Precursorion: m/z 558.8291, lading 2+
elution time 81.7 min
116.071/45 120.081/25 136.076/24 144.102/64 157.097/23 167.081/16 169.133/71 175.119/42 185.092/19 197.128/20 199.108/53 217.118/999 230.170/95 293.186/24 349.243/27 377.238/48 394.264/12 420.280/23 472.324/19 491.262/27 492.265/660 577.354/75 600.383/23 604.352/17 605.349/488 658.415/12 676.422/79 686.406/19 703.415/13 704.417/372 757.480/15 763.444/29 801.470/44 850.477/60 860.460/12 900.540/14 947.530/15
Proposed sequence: (tmt)-FDLVPVPT, high
PTMs: a TMT 6/10/11-plex tag on the N-terminus
Error: +0.6 ppm
Explained intensity: 85%
Backbone bonds with an ion: 6 of 7
Organism: Homo sapiens
Termini: one end was not made by the enzyme
Labelled peaks: F immonium = 120.08, int(VP-CO) = 169.13, int(VP) = 197.13, y2-H2O = 199.11, y2 = 217.12, tag ion = 230.17, a1 = 349.24, b1 = 377.24, b2 = 492.27, a3 = 577.35, b3 = 605.35, a4 = 676.42, b4-H2O = 686.41, b4 = 704.42, b5 = 801.47, b6 = 900.54

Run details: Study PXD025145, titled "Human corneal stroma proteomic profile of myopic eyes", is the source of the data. Organism(s): Homo sapiens. Experimental condition: run type: fraction series; material: corneal stroma tissue (surgical lenticule); clinical group: myopia; tmt channels: low myopia (3 pools) and high myopia (3 pools); fraction: fraction 8. Protease for the digest: trypsin. Acquired on Q Exactive with HCD.